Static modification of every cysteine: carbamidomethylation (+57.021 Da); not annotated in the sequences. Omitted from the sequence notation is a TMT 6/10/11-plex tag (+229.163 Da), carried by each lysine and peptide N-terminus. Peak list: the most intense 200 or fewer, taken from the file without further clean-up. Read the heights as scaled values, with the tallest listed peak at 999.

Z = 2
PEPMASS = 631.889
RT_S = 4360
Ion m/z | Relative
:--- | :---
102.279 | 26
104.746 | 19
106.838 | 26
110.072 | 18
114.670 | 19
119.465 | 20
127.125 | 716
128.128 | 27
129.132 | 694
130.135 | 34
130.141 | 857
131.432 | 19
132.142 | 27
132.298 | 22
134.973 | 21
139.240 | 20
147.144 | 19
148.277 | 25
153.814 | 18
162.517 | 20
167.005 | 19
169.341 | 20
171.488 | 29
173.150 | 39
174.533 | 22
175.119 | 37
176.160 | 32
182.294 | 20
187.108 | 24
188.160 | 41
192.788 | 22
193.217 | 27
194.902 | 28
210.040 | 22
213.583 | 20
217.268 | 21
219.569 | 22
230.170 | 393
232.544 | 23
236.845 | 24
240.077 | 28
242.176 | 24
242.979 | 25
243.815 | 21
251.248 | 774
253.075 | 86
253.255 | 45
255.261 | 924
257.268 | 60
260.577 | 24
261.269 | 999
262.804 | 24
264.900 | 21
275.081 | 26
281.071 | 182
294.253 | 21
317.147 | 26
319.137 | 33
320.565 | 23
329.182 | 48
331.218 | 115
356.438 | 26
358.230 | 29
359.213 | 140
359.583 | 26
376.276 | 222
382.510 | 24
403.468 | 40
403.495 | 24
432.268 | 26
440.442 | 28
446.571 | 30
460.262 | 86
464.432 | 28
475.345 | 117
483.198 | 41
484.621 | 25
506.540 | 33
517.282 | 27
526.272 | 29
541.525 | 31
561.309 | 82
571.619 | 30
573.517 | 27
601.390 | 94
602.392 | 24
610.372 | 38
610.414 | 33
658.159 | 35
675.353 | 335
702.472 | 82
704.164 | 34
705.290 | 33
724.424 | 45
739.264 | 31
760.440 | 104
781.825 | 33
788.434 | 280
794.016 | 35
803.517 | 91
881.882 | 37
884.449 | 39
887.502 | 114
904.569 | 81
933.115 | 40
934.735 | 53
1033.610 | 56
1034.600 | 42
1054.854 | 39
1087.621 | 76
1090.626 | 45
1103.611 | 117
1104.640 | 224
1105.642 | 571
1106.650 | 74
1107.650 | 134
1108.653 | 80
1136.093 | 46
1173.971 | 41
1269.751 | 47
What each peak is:
127.125 → tag reporter
128.128 → tag reporter
129.132 → tag reporter
130.135 → tag reporter
130.141 → tag reporter
230.170 → whole tag
317.147 → int. TTN
329.182 → int. TNI
331.218 → a1+
359.213 → b1+
376.276 → y1+
432.268 → a2+
460.262 → b2+
475.345 → y2+
561.309 → b3+
675.353 → b4+
702.472 → y4+
760.440 → a5+
788.434 → b5+
803.517 → y5+
887.502 → b6+
904.569 → y6+
Likeliest peptide: ETTNIVK
Reliability: fairly confident
Modified residues: only the fixed ones | Chemical formula: C50[13C]8H101N11[15N]2O17 | Theoretical neutral mass: 1261.7647 Da | Matched intensity: 41% | Source protein: Uncharacterized protein (MGAL_10B005399, A0A8B6FD06) | Location: 510-516 | Taxon: Mytilus galloprovincialis | Neutral mass: 1261.763 Da | Stretches of unproven order: none

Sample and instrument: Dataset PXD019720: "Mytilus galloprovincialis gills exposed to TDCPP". Sample organism: Mytilus galloprovincialis. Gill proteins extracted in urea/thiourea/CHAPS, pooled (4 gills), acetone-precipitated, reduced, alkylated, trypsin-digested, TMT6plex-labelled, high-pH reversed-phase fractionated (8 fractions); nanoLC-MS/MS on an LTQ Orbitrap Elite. Conditions of this sample: run type: fraction series; material: gills; mixed conditions: control, solvent control (acetone) and TDCPP 10 µg/L at 7 and 28 days; extract: high pH reversed-phase peptide fraction; fraction: fraction 4. Enzyme: trypsin. The instrument in this experiment was LTQ Orbitrap Elite.